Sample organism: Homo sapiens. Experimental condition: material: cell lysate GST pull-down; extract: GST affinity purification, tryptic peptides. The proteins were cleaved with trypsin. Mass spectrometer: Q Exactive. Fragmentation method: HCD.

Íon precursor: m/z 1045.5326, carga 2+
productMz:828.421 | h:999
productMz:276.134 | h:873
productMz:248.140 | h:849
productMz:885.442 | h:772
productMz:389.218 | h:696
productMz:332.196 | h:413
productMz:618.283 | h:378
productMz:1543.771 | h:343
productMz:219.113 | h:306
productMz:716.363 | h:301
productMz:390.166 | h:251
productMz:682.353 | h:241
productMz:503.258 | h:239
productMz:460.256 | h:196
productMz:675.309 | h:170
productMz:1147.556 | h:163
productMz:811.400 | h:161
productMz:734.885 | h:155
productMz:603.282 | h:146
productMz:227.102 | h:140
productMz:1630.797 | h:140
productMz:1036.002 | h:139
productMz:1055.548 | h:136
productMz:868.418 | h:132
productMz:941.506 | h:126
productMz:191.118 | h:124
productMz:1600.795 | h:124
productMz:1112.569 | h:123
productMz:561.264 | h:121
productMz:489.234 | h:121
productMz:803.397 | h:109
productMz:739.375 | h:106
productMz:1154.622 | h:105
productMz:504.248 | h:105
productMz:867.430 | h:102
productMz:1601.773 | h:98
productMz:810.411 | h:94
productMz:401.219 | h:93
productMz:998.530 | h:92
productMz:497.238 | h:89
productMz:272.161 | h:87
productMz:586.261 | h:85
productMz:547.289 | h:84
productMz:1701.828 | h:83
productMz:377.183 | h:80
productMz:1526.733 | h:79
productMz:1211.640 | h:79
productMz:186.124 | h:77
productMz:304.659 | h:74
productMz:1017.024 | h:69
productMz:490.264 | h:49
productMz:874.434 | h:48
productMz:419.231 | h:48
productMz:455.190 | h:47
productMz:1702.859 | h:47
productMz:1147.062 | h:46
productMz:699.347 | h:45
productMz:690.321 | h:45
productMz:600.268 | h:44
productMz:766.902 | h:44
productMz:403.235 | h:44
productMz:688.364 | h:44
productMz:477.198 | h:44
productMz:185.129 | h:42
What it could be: {"AFLASPEYVNLPINGNGK(cm)Q": 0.75}
Measured neutral mass: 2089.051 Da
Peak identities:
productMz:828.421 | h:999 | label:unassigned
productMz:276.134 | h:873 | label:unassigned
productMz:248.140 | h:849 | label:unassigned
productMz:885.442 | h:772 | label:y8
productMz:389.218 | h:696 | label:unassigned
productMz:332.196 | h:413 | label:b3
productMz:618.283 | h:378 | label:unassigned
productMz:1543.771 | h:343 | label:unassigned
productMz:219.113 | h:306 | label:b2
productMz:716.363 | h:301 | label:b7
productMz:390.166 | h:251 | label:int PEY
productMz:682.353 | h:241 | label:unassigned
productMz:503.258 | h:239 | label:unassigned
productMz:460.256 | h:196 | label:unassigned
productMz:675.309 | h:170 | label:y6
productMz:1147.556 | h:163 | label:unassigned
productMz:811.400 | h:161 | label:unassigned
productMz:734.885 | h:155 | label:unassigned
productMz:603.282 | h:146 | label:int PEYVN
productMz:227.102 | h:140 | label:unassigned
productMz:1630.797 | h:140 | label:unassigned
productMz:1036.002 | h:139 | label:unassigned
productMz:1055.548 | h:136 | label:unassigned
productMz:868.418 | h:132 | label:y8-NH3
productMz:941.506 | h:126 | label:unassigned
productMz:191.118 | h:124 | label:a2
productMz:1600.795 | h:124 | label:y14
productMz:1112.569 | h:123 | label:y10
productMz:561.264 | h:121 | label:y5
productMz:489.234 | h:121 | label:int PEYV
productMz:803.397 | h:109 | label:unassigned
productMz:739.375 | h:106 | label:unassigned
productMz:1154.622 | h:105 | label:unassigned
productMz:504.248 | h:105 | label:y4
productMz:867.430 | h:102 | label:unassigned
productMz:1601.773 | h:98 | label:unassigned
productMz:810.411 | h:94 | label:unassigned
productMz:401.219 | h:93 | label:unassigned
productMz:998.530 | h:92 | label:y9
productMz:497.238 | h:89 | label:unassigned
productMz:272.161 | h:87 | label:int LAS
productMz:586.261 | h:85 | label:unassigned
productMz:547.289 | h:84 | label:unassigned
productMz:1701.828 | h:83 | label:unassigned
productMz:377.183 | h:80 | label:int YVN
productMz:1526.733 | h:79 | label:unassigned
productMz:1211.640 | h:79 | label:y11
productMz:186.124 | h:77 | label:unassigned
productMz:304.659 | h:74 | label:unassigned
productMz:1017.024 | h:69 | label:unassigned
productMz:490.264 | h:49 | label:b5
productMz:874.434 | h:48 | label:unassigned
productMz:419.231 | h:48 | label:int FLAS
productMz:455.190 | h:47 | label:unassigned
productMz:1702.859 | h:47 | label:unassigned
productMz:1147.062 | h:46 | label:unassigned
productMz:699.347 | h:45 | label:unassigned
productMz:690.321 | h:45 | label:unassigned
productMz:600.268 | h:44 | label:unassigned
productMz:766.902 | h:44 | label:unassigned
productMz:403.235 | h:44 | label:b4
productMz:688.364 | h:44 | label:a7
productMz:477.198 | h:44 | label:int SPEY
productMz:185.129 | h:42 | label:unassigned